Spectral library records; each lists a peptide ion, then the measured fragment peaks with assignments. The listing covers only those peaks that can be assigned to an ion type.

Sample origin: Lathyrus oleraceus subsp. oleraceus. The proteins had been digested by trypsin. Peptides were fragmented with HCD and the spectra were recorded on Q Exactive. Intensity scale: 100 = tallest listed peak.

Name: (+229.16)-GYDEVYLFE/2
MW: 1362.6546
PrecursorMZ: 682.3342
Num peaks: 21
120.081 93 imm. F
136.076 63 imm. Y
148.060 15 y1
230.170 10 cleaved tag
233.165 10 int. LF-28
249.159 4 int. YL-28
259.196 2 a1
261.159 3 int. LF
277.118 2 y2-18
277.155 1 int. YL
287.191 7 b1
295.129 20 y2
422.259 5 a2
450.255 7 b2
565.282 60 b3
666.329 19 a4
694.324 100 b4
765.398 26 a5
793.392 55 b5
928.460 13 a6
956.456 15 b6
Confidence in the match: near certain, 99%

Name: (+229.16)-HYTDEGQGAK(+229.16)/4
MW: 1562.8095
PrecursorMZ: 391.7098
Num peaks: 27
110.071 11 imm. H
136.076 52 imm. Y
169.061 9 int. EG-18
184.118 6 b1^2
186.087 8 int. GQ
187.071 8 int. EG
217.082 12 int. TD
230.170 76 cleaved tag
245.077 6 int. DE
265.650 7 b2^2
302.098 8 int. DEG
307.168 12 b3-18^2
316.174 10 b3^2
339.233 21 a1
364.682 26 b4-18^2
367.229 74 b1
373.687 52 b4^2
376.275 100 y1
429.203 6 b5-18^2
438.209 10 b5^2
447.313 15 y2
466.719 6 b6^2
502.297 5 a2
504.335 23 y3
530.293 21 b2
631.340 12 b3
746.367 21 b4
Confidence in the match: near certain, 99%

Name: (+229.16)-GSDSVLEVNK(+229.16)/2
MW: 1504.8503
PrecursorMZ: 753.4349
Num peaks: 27
230.170 100 cleaved tag
243.134 4 int. LE
259.197 3 a1
287.192 8 b1
346.228 6 a2
374.224 7 b2
376.275 15 y1
473.291 3 y2-17
489.251 54 b3
490.319 21 y2
548.287 5 a4
558.272 3 b4-18
576.283 31 b4
589.386 15 y3
647.355 21 a5
657.340 3 b5-18
675.350 26 b5
700.419 3 y4-18
718.430 12 y4
760.439 4 a6
788.435 21 b6
831.514 9 y5
889.485 7 a7
917.477 31 b7
930.582 3 y6
1016.545 7 b8
1130.589 4 b9
Confidence in the match: near certain, 99%